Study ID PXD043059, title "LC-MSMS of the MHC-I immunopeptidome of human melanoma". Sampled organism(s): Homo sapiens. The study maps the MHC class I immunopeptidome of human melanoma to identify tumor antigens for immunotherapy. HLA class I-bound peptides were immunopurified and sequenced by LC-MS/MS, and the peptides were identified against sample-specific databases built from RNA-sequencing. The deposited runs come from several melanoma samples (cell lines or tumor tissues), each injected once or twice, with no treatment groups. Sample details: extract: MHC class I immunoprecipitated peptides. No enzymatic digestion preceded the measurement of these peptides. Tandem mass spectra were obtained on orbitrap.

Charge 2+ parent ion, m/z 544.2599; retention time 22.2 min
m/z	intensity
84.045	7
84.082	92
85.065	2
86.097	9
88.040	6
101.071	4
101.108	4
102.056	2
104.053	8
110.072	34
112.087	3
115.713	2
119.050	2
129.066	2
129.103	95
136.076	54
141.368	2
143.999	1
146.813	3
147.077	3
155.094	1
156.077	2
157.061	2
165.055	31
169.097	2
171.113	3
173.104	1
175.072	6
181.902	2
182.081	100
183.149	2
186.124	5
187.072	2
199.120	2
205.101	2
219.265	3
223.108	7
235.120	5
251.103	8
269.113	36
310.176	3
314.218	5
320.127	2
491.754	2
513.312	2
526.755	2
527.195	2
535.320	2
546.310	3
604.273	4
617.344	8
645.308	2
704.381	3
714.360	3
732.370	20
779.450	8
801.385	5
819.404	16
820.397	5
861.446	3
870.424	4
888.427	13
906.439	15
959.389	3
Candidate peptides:
1. KGKTMADSSY, 99%
Modifications: none
Chemical formula: C45H74N12O17S
Calculated mass: 1086.5016 Da
Precursor error: +3.4 ppm
Bonds covered: 7 of 9
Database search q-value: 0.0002
Observed mass: 1086.505 Da
What each peak is:
| m/z | ion |
|---|---|
| 182.081 | y1 |
| 269.113 | y2 |
| 186.124 | b2 |
| 314.218 | b3 |
| 546.310 | b5 |
| 617.344 | b6 |
| 732.370 | b7 |
| 819.404 | b8 |
| 906.439 | b9 |
| 251.103 | y2-H2O |
| 169.097 | b2-NH3 |
| 714.360 | b7-H2O |
| 801.385 | b8-H2O |
| 888.427 | b9-H2O |
| 101.108 | a1 |
| 704.381 | a7 |
| 147.077 | internal-SS-CO |
| 157.061 | internal-SS-H2O |
| 175.072 | internal-SS |
| 187.072 | internal-AD |
| 84.082 | immonium K-NH3 |
| 88.040 | immonium D |
| 104.053 | immonium M |
| 136.076 | immonium Y |